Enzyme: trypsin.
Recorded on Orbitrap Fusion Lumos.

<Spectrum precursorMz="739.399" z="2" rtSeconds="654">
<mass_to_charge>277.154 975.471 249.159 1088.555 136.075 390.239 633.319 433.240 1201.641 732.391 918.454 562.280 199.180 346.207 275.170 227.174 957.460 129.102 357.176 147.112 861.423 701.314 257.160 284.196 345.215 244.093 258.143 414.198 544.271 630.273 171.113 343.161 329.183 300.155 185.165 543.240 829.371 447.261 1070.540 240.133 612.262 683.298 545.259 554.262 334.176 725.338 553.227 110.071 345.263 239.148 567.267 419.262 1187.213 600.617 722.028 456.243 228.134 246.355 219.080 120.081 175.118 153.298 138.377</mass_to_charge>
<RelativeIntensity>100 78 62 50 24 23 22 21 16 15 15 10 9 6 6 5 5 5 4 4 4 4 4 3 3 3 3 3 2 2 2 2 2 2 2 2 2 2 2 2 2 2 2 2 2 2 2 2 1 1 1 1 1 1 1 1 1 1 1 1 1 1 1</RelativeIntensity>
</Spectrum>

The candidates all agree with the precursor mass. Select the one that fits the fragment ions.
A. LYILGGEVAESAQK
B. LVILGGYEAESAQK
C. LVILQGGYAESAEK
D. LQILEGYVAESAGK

A, sequence LYILGGEVAESAQK. Matched b and y fragment ions: 14 for A, 6 for B, 2 for C and 3 for D.

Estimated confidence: 0.99
Peak identities:
| m/z | ion |
|---|---|
| 147.11 | y1 |
| 275.17 | y2 |
| 346.21 | y3 |
| 433.24 | y4 |
| 562.28 | y5 |
| 633.32 | y6 |
| 732.39 | y7 |
| 861.42 | y8 |
| 918.45 | y9 |
| 975.47 | y10 |
| 1088.56 | y11 |
| 1201.64 | y12 |
| 277.15 | b2 |
| 390.24 | b3 |
| 129.10 | y1-H2O |
| 257.16 | y2-H2O |
| 258.14 | y2-NH3 |
| 329.18 | y3-NH3 |
| 544.27 | y5-H2O |
| 545.26 | y5-NH3 |
| 957.46 | y10-H2O |
| 1070.54 | y11-H2O |
| 249.16 | a2 |
| 171.11 | internal-LG |
| 199.18 | internal-IL-CO |
| 227.17 | internal-IL |
| 228.13 | internal-LGG |
| 244.09 | internal-GGE |
| 284.20 | internal-ILG |
| 300.16 | internal-EVA |
| 343.16 | internal-GGEV |
| 357.18 | internal-LGGE |
| 447.26 | internal-YILG |
| 136.08 | imm(Y) |